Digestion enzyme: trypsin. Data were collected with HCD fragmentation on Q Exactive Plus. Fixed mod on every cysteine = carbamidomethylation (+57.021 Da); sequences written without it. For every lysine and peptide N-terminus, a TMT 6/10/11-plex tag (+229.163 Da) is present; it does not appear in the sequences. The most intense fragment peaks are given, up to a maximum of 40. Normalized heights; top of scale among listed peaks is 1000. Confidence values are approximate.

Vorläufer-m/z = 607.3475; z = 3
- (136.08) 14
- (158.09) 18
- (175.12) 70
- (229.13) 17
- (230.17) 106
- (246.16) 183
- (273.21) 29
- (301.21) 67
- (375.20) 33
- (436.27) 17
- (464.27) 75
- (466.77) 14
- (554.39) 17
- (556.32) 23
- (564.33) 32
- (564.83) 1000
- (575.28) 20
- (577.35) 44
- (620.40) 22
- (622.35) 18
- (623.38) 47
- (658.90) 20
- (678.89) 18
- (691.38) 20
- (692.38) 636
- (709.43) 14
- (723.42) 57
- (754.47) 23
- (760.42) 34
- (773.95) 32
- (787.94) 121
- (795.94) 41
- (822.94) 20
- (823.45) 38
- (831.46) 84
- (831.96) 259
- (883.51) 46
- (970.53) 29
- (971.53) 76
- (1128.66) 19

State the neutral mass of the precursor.
1819.021 Da = 3 × (m/z − 1.00728).

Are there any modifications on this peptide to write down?
None.

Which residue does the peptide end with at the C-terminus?
Arginine, R.

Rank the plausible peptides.
  AYIDPVKAEEAR (secure, 99%)

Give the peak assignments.
y8 2+	564.83
b4	692.38
y2	246.16
b10 2+	787.94
cleaved tag	230.17
b2	464.27
y1	175.12
b1	301.21
b9 2+	723.42
b7 2+	623.38
internal PVKAEE	883.51
b3	577.35
y11 2+	760.42
y3	375.20
a1	273.21
y8-NH3 2+	556.32
internal PVKAE	754.47
y5	575.28
b8 2+	658.90
y8	1128.66
y1-NH3	158.09
y9 2+	622.35
y10 2+	678.89
y2-NH3	229.13
a2	436.27
internal PVK	554.39
y6 2+	466.77
immonium Y	136.08

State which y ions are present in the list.
y1, y2, y3, y5, y6, y8, y9, y10 and y11.

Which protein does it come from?
Putative heat shock protein (CTHT_0055270, G0SBY8, Chaetomium thermophilum), residues 384 to 395.

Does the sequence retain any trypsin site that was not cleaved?
Missed after K7; count 1.